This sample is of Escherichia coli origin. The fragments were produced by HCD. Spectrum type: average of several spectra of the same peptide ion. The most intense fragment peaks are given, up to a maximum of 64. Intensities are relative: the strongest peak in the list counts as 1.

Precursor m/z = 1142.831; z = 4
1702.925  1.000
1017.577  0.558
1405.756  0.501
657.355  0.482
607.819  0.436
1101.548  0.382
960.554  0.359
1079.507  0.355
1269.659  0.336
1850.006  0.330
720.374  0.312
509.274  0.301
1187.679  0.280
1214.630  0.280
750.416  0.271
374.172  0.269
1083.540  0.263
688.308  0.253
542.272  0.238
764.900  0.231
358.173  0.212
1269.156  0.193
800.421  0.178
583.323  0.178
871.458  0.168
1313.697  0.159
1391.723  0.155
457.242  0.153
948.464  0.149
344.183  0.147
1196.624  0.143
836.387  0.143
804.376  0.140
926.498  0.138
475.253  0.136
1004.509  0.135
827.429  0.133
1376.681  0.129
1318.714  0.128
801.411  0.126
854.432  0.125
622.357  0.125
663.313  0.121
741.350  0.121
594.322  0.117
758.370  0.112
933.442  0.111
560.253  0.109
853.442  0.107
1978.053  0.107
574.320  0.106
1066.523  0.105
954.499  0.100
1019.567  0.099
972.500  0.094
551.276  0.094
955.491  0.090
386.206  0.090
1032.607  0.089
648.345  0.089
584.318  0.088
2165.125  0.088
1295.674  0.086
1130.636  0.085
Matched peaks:
509.27: y4
622.36: y5 +I
750.42: y7 +GA
960.55: y9 +PI
1017.58: y10 +G
1187.68: y12 +GL
1318.71: y13 +M
1405.76: y14 +S
1702.93: y17 +PTV
1850.01: y18 +F
1978.05: y19 +Q
1269.16: y23²⁺
804.38: b7-NH3
374.17: int. PEF
560.25: int. PEFW
688.31: int. PEFWQ
1269.66: y23²⁺ isotope
Candidate sequences:
- RQEVHGNGLSSYPHPKLMPEFWQFPTVSMGLGPIGAIYQAK, probability 90%
Calculated mass: 4567.2933 Da
Bond coverage: 12 of 40
Taxon: Escherichia coli
Stretches of unproven order: R1-M18, P19-W22, P25-V27, G30-L31, P33-I34, G35-A36, Y38-K41